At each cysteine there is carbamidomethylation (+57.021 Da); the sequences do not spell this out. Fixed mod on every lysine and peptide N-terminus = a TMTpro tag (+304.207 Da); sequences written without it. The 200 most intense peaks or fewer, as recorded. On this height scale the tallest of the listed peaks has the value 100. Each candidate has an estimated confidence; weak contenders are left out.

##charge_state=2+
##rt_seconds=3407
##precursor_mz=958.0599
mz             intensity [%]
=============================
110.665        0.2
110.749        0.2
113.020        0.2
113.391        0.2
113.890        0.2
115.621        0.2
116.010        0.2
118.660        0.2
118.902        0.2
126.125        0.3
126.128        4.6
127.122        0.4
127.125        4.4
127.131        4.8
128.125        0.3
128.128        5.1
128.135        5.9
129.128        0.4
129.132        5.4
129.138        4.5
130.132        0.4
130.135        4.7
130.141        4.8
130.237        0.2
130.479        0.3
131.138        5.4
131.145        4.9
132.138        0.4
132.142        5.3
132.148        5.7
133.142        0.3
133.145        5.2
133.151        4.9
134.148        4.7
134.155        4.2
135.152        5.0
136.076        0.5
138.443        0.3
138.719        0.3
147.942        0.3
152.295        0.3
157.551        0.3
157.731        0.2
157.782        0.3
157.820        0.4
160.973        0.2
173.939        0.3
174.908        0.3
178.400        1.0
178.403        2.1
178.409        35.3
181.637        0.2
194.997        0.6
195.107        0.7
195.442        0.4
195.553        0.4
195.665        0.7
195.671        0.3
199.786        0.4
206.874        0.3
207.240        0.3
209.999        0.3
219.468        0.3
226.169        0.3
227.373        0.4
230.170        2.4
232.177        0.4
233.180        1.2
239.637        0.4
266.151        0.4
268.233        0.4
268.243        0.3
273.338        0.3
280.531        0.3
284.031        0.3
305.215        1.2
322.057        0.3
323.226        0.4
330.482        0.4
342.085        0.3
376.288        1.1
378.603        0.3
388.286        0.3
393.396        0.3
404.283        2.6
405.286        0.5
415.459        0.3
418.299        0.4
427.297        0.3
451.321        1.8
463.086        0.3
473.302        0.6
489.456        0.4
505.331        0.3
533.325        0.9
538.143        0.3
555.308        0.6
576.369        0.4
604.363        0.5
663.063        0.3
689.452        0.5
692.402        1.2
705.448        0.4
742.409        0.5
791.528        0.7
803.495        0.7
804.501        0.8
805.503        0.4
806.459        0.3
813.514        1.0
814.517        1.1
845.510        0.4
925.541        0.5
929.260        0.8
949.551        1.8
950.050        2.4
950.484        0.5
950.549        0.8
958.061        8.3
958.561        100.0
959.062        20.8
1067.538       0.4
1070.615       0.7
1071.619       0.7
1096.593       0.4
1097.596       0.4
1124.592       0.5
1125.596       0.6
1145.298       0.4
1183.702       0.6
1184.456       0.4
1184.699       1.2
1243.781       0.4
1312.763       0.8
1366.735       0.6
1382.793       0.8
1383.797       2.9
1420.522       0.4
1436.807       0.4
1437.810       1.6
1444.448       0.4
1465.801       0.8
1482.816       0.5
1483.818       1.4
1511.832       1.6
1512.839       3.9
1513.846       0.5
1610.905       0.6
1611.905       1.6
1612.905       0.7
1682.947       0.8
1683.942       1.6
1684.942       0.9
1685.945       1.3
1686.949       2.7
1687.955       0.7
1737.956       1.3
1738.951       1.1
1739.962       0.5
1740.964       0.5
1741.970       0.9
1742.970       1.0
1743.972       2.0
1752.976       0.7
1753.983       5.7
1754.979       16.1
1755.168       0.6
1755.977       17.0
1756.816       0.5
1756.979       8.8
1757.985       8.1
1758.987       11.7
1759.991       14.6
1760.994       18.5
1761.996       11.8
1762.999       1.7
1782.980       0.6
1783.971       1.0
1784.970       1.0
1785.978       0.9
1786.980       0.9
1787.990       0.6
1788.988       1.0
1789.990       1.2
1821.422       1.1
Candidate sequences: {"VEAQLQELQVK, carrying a sodium ion in place of a proton (+21.982 Da) at an undetermined site": "possible, 40%"}
Neutral mass: 1914.105 Da
Peak annotations: reporter at 126.125 | reporter at 126.128 | reporter at 127.122 | reporter at 127.125 | reporter at 127.131 | reporter at 128.125 | reporter at 128.128 | reporter at 128.135 | reporter at 129.128 | reporter at 129.132 | reporter at 129.138 | reporter at 130.132 | reporter at 130.135 | reporter at 130.141 | reporter at 131.138 | reporter at 131.145 | reporter at 132.138 | reporter at 132.142 | reporter at 132.148 | reporter at 133.142 | reporter at 133.145 | reporter at 133.151 | reporter at 134.148 | reporter at 134.155 | reporter at 135.152 | whole tag at 305.215 | a1 at 376.288 | b1 at 404.283 | b1 13C at 405.286 | y1 at 451.321 | a2 at 505.331 | b2 at 533.325 | a3 at 576.369 | b3 at 604.363 | y4 at 791.528 | b5 at 845.510 | y5-NH3 at 925.541 | precursor-NH3^2 at 949.551 | precursor-NH3^2 13C at 950.050 | precursor-NH3^2 13C2 at 950.549 | precursor^2 at 958.061 | y6 at 1070.615 | y6 13C at 1071.619 | a7 at 1096.593 | a7 13C at 1097.596 | b7 at 1124.592 | b7 13C at 1125.596 | y7 at 1183.702 | y9 at 1382.793 | y10 at 1511.832

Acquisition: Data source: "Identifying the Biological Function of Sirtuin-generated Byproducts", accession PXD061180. Sample: Homo sapiens. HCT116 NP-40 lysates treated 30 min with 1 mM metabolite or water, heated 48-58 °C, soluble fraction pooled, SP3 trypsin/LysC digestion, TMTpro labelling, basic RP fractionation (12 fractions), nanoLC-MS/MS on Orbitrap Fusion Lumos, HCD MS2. Sample conditions: strain: HCT116; material: cell lysate; extract: soluble fraction after 48-58 °C heat gradient; multiplexed treatments: water control, O-acetyl-ADP-ribose, ADP-ribose, nicotinamide, NAD, AMP (1 mM each). Proteolysis was carried out with trypsin. Spectra were acquired by HCD fragmentation; the instrument was Orbitrap Fusion Lumos.